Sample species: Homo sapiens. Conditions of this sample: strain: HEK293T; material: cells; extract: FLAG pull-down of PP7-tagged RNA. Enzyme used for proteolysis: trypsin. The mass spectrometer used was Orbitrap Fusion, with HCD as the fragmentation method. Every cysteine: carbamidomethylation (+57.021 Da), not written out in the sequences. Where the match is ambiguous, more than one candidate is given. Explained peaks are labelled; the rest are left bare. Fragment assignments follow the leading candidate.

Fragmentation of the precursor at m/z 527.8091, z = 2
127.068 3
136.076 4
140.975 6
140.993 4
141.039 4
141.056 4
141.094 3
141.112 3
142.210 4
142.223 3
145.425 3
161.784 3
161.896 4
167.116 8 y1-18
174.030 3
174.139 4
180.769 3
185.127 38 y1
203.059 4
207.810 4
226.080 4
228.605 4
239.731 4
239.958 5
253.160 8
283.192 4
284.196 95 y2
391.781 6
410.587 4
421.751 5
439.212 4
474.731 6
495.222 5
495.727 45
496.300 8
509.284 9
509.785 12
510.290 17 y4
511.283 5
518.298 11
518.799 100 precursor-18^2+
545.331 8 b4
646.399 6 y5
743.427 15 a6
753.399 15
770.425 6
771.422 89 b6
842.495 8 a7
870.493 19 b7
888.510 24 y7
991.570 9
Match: R[Label:13C(6)15N(4)]NQK[Label:13C(6)15N(2)]PEVR[Label:13C(6)15N(4)], 0.98
PTMs: a heavy SILAC label on R1, a heavy SILAC label on K4 and a heavy SILAC label on R8
Molecular formula: C24[13C]18H75N7[15N]10O13
Error: -0.1 ppm
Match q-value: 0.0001
Source protein: Large ribosomal subunit protein eL24 (RPL24, P83731)
Protein positions: 94-101
Protein's organism: Homo sapiens
Neutral mass: 1053.604 Da
Residues the ladder does not order: N2-Q3, P5-E6